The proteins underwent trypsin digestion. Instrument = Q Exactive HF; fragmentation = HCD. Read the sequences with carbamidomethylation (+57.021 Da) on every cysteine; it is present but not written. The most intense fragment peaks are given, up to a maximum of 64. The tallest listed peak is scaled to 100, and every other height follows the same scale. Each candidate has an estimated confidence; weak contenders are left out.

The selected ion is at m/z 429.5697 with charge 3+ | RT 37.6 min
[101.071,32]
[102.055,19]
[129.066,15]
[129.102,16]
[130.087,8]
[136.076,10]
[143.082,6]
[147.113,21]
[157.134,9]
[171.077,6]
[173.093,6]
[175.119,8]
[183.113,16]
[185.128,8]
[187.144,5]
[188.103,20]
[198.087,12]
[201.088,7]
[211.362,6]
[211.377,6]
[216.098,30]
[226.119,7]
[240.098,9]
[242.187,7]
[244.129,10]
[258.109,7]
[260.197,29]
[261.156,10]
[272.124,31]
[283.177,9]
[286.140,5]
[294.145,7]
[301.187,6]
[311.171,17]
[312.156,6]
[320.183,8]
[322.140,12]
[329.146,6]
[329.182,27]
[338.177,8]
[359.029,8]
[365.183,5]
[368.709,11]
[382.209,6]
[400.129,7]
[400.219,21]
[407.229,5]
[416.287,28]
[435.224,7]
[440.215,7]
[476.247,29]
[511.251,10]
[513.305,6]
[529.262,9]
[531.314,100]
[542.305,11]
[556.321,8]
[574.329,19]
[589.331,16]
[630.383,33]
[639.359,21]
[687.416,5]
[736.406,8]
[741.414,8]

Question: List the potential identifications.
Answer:
1) NTIAEQVN(deam)GVLK	99%

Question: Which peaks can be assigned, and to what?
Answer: {"147.113": "y1", "260.197": "y2", "416.287": "y4", "531.314": "y5", "630.383": "y6", "216.098": "b2", "329.182": "b3", "400.219": "b4", "529.262": "b5", "129.102": "y1-H2O", "130.087": "y1-NH3", "242.187": "y2-H2O", "741.414": "y7-NH3", "198.087": "b2-H2O", "311.171": "b3-H2O", "312.156": "b3-NH3", "382.209": "b4-H2O", "511.251": "b5-H2O", "188.103": "a2", "301.187": "a3", "157.134": "internal-IA-CO", "173.093": "internal-AE-CO", "185.128": "internal-IA", "201.088": "internal-AE", "240.098": "internal-EQ-H2O", "258.109": "internal-EQ", "272.124": "internal-VN(deam)G", "329.146": "internal-AEQ", "101.071": "Q immonium", "102.055": "E immonium"}